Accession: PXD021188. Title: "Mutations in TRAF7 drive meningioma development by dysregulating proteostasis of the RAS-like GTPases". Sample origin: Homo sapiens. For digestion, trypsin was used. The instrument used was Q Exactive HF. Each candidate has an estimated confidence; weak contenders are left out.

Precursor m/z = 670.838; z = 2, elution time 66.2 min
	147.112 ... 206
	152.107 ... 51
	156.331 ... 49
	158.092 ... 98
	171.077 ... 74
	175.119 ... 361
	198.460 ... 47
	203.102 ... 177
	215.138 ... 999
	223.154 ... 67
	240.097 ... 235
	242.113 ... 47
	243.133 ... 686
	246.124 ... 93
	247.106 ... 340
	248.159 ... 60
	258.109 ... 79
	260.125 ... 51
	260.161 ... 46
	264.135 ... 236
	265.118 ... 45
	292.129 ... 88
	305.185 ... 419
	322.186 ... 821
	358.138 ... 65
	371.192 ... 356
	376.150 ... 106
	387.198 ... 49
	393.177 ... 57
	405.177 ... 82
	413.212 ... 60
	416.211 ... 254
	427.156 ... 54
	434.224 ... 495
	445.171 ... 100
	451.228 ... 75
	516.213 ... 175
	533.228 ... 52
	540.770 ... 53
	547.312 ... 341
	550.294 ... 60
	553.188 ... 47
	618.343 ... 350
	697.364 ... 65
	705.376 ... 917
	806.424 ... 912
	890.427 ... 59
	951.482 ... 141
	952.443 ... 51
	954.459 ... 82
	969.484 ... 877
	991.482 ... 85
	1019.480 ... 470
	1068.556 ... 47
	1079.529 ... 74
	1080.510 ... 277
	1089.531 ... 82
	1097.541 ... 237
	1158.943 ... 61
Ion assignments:
mz,ion
158.092,y(1)-NH3
175.119,y(1)
203.102,a(2)
322.186,y(2)
387.198,b(3)
413.212,y(6)^2
451.228,y(3)
550.294,y(4)
697.364,y(5)
890.427,b(7)
954.459,y(7)
991.482,a(8)
1019.480,b(8)
Sequences that fit:
  TEREQFVEFR: 95%
Mods: none
Monoisotopic mass: 1339.6521 Da
Share of listed intensity explained: 19%
Cleavages seen: 7 of 9
Organism: Homo sapiens
Probably mixed in: LEQYTSAIEGTK [z=2] - y(1) 147.112, b(2) 243.133, y(2) 248.159, b(3) 371.192, y(4) 434.224, y(6) 618.343, y(7) 705.376, y(8) 806.424, y(9) 969.484, y(10) 1097.541